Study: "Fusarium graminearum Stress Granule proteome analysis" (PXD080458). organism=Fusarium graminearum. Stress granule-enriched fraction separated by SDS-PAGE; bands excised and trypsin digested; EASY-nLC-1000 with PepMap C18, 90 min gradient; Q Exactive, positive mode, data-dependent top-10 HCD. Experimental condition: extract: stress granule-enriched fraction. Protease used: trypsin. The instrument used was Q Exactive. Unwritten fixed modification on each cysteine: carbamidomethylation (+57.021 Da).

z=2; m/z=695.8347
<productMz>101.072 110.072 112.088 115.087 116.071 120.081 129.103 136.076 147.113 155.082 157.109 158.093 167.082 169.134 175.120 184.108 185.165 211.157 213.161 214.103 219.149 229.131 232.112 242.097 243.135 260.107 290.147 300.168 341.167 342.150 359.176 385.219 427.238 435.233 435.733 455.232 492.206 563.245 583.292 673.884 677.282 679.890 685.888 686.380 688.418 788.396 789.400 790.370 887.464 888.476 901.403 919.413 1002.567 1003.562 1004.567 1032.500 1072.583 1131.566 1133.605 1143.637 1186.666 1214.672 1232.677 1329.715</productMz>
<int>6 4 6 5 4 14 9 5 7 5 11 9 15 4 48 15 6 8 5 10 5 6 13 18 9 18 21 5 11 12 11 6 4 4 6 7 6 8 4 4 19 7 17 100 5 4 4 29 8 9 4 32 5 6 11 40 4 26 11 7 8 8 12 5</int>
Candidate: QMVLELNASDDR [99%]
Mods: none; Formula: C56H95N17O22S; Backbone bonds with an ion: 9 of 11; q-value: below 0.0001; Source protein: Replication factor C subunit 3 (FUG_LOCUS355990, A0A4U9FAU9); Position in protein: 671-682; Protein's organism: Gibberella zeae; Measured neutral mass: 1389.655 Da; Order taken from the database: Q1-M2, S9-D10
Annotation: 175.120 y1; 1032.500 y9; 919.413 y8; 790.370 y7; 1131.566 y10; 290.147 y2; 677.282 y6; 242.097 b2-18; 260.107 b2; 232.112 a2; 342.150 b3-17; 341.167 b3-18; 359.176 b3; 157.109 y1-18; 158.093 y1-17; 243.135 internal-LE; 563.245 y5; 455.232 b4-17; 112.088 immonium R-17; 101.072 a1; 492.206 y4; 185.165 internal-VL-28; 213.161 internal-VL; 901.403 y8-18; 583.292 b5-18